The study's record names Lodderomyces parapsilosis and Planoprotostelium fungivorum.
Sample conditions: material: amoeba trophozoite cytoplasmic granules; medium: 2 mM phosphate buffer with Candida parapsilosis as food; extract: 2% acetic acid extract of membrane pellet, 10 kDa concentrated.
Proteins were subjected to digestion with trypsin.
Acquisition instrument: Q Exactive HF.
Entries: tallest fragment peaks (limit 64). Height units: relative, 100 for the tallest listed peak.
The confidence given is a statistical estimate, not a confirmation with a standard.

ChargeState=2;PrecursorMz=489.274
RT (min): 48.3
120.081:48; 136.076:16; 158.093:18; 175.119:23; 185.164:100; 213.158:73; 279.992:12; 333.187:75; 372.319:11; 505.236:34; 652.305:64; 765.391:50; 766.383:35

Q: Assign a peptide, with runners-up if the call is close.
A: VLLFGDTGR [99%]

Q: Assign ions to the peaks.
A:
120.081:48 [immonium F]; 136.076:16 [unknown]; 158.093:18 [y1-NH3]; 175.119:23 [y1]; 185.164:100 [a2]; 213.158:73 [b2]; 279.992:12 [unknown]; 333.187:75 [y3]; 372.319:11 [unknown]; 505.236:34 [y5]; 652.305:64 [y6]; 765.391:50 [y7]; 766.383:35 [unknown]